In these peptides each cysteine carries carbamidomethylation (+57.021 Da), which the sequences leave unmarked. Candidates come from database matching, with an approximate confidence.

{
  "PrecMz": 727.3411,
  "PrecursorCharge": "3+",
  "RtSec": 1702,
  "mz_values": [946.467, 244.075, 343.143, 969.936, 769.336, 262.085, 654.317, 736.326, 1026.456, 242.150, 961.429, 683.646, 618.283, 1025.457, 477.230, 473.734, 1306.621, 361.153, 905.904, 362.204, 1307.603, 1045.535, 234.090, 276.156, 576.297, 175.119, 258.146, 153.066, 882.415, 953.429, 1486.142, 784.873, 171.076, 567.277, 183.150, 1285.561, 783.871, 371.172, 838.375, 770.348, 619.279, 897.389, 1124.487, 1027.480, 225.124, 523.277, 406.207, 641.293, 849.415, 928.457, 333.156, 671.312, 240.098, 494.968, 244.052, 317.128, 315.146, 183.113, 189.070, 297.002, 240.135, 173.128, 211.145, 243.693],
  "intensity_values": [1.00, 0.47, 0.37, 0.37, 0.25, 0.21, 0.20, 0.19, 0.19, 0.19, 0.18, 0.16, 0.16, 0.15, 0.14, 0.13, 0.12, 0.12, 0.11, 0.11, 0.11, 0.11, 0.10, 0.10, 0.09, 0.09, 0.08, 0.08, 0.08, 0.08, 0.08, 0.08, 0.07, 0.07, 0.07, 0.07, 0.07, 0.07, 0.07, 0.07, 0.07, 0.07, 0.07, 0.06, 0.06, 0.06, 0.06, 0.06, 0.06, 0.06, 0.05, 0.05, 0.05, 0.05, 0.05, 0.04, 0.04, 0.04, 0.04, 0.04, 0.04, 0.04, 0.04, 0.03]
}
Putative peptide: LQQEDRPSAEGSIDSSGFEK
Probability correct: 90%
Runners-up: -
PTMs: none; Precursor error: -0.7 ppm; Matched intensity: 30%; Bond coverage: 9 of 19; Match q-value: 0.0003; Observed mass: 2179.001 Da; Residues whose order the peaks leave open: L1-Q2, E4-D5, R6-E10, G11-S12, S16-F18, E19-K20
Marked peaks:
* 225.12 = b2-NH3
* 242.15 = b2
* 258.15 = y2-H2O
* 276.16 = y2
* 567.28 = y5
* 641.29 = b12-NH3²⁺
* 654.32 = y6
* 769.34 = y7
* 783.87 = y15²⁺
* 849.42 = b7-H2O
* 882.42 = y8
* 897.39 = y17-NH3²⁺
* 905.90 = y17²⁺
* 961.43 = y18-NH3²⁺
* 969.94 = y18²⁺
* 1025.46 = y19-NH3²⁺
* 1026.46 = y10

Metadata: The peptides come from proteins digested with trypsin. Precursor fragmentation: HCD.